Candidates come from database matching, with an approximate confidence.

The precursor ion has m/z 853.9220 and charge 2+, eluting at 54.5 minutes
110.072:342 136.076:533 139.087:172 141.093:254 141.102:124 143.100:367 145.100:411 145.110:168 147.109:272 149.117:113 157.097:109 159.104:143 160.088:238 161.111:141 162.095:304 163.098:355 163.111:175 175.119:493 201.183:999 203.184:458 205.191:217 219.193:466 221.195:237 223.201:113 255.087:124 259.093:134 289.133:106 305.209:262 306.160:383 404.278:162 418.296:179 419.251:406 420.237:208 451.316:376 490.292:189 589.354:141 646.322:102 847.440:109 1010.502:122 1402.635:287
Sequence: [iTRAQ8plex]-NAVEEYVYEMR (0.99)
Chemical formula: C68[13C]7H115N18[15N]O24S
Mass error: +0.4 ppm
Matched intensity: 26%
Backbone bonds with an ion: 7 of 10
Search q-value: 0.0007
Source protein: Heat shock 70 kDa protein 4 (HSPA4, P34932)
Position in protein: 619-629
Precursor neutral mass: 1705.829 Da
Marked peaks:
136.076: immonium Y
175.119: y1
289.133: y2-NH3
305.209: cleaved tag
306.160: y2
419.251: b1
490.292: b2
589.354: b3
847.440: b5
1010.502: b6

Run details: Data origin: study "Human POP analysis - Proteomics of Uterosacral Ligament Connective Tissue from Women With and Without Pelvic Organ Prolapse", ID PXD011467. Species sampled: Homo sapiens. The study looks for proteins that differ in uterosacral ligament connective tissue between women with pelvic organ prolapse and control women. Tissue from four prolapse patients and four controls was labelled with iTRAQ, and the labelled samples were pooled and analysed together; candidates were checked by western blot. Tissue ground in liquid nitrogen, extracted in SDS/DTT/Tris buffer at 95 °C with sonication, tryptic digestion, iTRAQ labelling, LC-MS/MS on a Q Exactive. Sample conditions: material: uterosacral ligament connective tissue. enzyme=trypsin. Analysis was carried out on Q Exactive.